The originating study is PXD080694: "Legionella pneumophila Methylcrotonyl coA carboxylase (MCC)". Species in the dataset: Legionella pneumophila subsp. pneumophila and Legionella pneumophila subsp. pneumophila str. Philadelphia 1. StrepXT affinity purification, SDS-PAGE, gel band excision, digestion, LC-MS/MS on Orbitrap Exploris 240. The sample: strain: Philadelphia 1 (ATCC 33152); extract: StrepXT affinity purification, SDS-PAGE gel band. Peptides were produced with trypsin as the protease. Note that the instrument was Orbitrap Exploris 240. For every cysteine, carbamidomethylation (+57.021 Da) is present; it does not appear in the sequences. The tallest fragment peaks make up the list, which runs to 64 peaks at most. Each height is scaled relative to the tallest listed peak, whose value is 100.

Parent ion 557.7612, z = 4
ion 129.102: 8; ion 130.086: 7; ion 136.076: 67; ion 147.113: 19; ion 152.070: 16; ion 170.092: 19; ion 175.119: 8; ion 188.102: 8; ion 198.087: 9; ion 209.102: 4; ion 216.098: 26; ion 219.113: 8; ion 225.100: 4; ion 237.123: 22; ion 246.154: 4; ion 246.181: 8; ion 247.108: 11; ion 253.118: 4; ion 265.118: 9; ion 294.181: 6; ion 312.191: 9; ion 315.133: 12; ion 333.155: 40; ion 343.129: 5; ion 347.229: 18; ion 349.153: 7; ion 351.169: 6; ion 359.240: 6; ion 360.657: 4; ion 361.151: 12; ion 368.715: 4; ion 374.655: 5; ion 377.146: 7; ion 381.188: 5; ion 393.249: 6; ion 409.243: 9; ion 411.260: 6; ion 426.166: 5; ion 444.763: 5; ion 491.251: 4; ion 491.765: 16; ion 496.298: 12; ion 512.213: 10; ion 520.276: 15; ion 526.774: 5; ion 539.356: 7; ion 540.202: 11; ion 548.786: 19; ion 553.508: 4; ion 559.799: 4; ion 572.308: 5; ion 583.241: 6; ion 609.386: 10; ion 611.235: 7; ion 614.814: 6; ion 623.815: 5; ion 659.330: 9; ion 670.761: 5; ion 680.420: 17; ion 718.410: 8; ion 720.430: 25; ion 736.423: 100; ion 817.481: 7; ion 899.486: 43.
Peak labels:
* 175.119 = y1
* 246.154 = y2
* 359.240 = y3
* 496.298 = y4
* 609.386 = y5
* 680.420 = y6
* 817.481 = y7
* 409.243 = y7++
* 444.763 = y8++
* 623.815 = y11++
* 659.330 = y12++
* 225.100 = b2
* 381.188 = b4
* 611.235 = b6
* 374.655 = b7++
* 670.761 = b12++
* 614.814 = y11-H2O++
* 553.508 = parent-NH3++++
* 136.076 = immonium Y
Match: HSGVS[Formyl]DHYAENDAHALHLAR
Conf.: moderate, 80%
Competing matches: other, very weak, 20%